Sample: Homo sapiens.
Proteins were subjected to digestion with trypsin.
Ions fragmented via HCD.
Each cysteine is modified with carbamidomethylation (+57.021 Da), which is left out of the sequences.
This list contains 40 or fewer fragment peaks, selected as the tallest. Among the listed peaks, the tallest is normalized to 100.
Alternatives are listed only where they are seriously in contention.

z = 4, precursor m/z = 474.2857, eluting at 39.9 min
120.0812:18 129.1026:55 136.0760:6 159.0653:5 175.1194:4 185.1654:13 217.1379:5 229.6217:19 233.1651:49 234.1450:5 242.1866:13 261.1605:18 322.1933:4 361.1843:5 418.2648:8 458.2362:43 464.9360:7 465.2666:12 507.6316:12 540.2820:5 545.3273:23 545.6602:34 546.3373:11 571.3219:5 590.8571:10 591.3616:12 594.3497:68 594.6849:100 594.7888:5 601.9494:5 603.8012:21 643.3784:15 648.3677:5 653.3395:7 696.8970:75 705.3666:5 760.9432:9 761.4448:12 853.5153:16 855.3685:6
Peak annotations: 234.1450 is y2+ | 418.2648 is y4+ | 643.3784 is y6+ | 322.1933 is y6++ | 853.5153 is y8+ | 590.8571 is y11++ | 648.3677 is y12++ | 696.8970 is y13++ | 464.9360 is y13+++ | 760.9432 is y14++ | 507.6316 is y14+++ | 545.3273 is y15+++ | 594.3497 is y16+++ | 261.1605 is b2+ | 129.1026 is y1-H2O+ | 546.3373 is y10-H2O++ | 233.1651 is a2+ | 242.1866 is IK internal | 540.2820 is PN[Deamidated]AQK internal | 120.0812 is immonium F | 465.2666 is y13+++ isotope | 545.6602 is y15+++ isotope | 591.3616 is y11++ isotope | 594.6849 is y16+++ isotope | 761.4448 is y14++ isotope
Sequence: IFIKPN[Deamidated]AQKPLPQALSK
Assignment confidence: 95%
Modifications: deamidation on N6
Formula: C89H148N22O23
Explained intensity: 80%
Cleavages seen: 10 of 16
From protein: Exosome complex component 10 (EXOSC10, Q01780)
Species: Homo sapiens
Measured neutral mass: 1893.114 Da